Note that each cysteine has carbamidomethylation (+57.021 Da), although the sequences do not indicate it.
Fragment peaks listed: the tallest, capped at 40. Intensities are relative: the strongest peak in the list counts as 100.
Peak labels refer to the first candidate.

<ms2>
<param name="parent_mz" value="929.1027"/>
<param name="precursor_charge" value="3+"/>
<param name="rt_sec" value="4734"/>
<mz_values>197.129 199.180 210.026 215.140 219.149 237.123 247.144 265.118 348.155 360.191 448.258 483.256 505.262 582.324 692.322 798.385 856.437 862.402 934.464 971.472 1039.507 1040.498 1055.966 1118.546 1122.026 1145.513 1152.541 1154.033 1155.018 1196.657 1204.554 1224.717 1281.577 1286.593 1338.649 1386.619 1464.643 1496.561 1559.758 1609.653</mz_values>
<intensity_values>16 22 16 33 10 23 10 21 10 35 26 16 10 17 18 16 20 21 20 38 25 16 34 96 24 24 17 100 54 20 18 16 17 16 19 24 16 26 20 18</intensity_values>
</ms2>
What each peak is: 448.258 (y4) | 692.322 (y6 +ED) | 1039.507 (y9 +SFL) | 1464.643 (y12 +DM[Oxidation]Y) | 1055.966 (y18^2) | 1154.033 (y20^2 +PV) | 1204.554 (y21^2 +T) | 215.140 (b2 +IT) | 934.464 (y8-H2O) | 1122.026 (y20-CH4SO^2) | 1145.513 (y20-NH3^2) | 197.129 (b2-H2O) | 360.191 (b3-H2O)
Best candidate: ITYTPVSSTNEKDM[Oxidation]YSFLEDMGLK 90%
Elemental formula: C122H189N27O43S2; Precursor error: -0.4 ppm; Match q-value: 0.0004; Organism: Homo sapiens

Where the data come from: The sample was prepared from Homo sapiens. Sample details: material: depleted plasma; treatment: adalimumab; clinical group: axial spondyloarthritis, responder. The enzyme used for digestion was trypsin. The spectra were recorded on Q Exactive HF.